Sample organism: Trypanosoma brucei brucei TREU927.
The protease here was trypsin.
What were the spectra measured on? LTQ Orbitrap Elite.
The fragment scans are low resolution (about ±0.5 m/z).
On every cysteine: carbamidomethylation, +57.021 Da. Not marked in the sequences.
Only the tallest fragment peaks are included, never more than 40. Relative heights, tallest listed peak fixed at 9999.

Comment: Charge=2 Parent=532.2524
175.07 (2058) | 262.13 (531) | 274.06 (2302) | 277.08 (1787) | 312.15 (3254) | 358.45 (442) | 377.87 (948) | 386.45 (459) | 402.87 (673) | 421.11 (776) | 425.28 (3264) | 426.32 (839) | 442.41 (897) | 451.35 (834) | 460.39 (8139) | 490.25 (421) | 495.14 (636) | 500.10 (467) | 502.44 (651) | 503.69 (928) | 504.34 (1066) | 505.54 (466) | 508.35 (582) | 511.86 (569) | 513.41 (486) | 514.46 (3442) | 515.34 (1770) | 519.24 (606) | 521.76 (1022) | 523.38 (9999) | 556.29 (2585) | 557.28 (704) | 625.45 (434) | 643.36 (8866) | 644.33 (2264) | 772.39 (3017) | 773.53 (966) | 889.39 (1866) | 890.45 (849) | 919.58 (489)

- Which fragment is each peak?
  175.07 (y1) | 312.15 (y2) | 425.28 (y3) | 556.29 (y4) | 643.36 (y5) | 772.39 (y6) | 919.58 (y7) | 460.39 (y7²⁺) | 503.69 (y8²⁺) | 421.11 (b4) | 508.35 (b5) | 889.39 (b8) | 625.45 (y5-H2O) | 377.87 (y6-H2O²⁺) | 451.35 (y7-H2O²⁺) | 274.06 (b3-H2O) | 490.25 (b5-H2O) | 523.38 (precursor-H2O²⁺) | 426.32 (y3 isotope) | 557.28 (y4 isotope) | 644.33 (y5 isotope) | 773.53 (y6 isotope) | 890.45 (b8 isotope)

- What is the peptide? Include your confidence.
  GSFESMLHR [99%]

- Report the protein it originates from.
  Uncharacterized protein (Tb11.47.0024, Q387C7), residues 208 to 216.

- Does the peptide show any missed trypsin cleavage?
  No missed sites.